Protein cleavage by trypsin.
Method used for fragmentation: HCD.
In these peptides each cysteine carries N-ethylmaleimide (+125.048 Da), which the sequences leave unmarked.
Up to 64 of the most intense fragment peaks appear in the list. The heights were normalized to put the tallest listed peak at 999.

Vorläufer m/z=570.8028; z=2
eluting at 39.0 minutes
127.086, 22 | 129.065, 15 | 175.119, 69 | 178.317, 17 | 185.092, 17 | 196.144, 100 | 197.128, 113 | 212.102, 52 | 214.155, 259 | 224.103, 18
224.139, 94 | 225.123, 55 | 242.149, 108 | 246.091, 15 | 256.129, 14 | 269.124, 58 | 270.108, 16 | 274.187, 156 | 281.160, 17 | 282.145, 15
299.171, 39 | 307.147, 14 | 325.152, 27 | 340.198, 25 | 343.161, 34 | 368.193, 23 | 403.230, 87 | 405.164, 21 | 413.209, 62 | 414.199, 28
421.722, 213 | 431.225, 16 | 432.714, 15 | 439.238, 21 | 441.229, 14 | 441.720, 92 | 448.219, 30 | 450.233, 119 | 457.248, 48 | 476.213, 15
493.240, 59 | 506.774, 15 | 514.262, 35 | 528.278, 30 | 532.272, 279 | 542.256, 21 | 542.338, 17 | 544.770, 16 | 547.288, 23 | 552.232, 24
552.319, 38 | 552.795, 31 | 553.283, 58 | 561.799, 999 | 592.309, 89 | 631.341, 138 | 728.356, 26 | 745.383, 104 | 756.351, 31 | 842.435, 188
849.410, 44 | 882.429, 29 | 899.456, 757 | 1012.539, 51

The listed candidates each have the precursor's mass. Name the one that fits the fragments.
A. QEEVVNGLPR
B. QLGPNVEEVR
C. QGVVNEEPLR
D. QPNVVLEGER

B: QLGPNVEEVR.

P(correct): 99%
Ions assigned:
175.12,y1
212.10,internal-PN
214.16,a2
224.14,b2-H2O
225.12,b2-NH3
242.15,b2
269.12,internal-GPN
274.19,y2
281.16,b3-H2O
282.15,b3-NH3
299.17,b3
325.15,internal-NVE-H2O
343.16,internal-NVE
368.19,internal-GPNV
403.23,y3
413.21,y7-NH3(2+)
421.72,y7(2+)
441.23,y8-H2O(2+)
441.72,y8-NH3(2+)
450.23,y8(2+)
493.24,b5-NH3
506.77,y9(2+)
514.26,y4-H2O
532.27,y4
561.80,p-H2O(2+)
592.31,b6-NH3
631.34,y5
728.36,y6-NH3
745.38,y6
842.44,y7
849.41,b8-H2O
882.43,y8-NH3
899.46,y8
1012.54,y9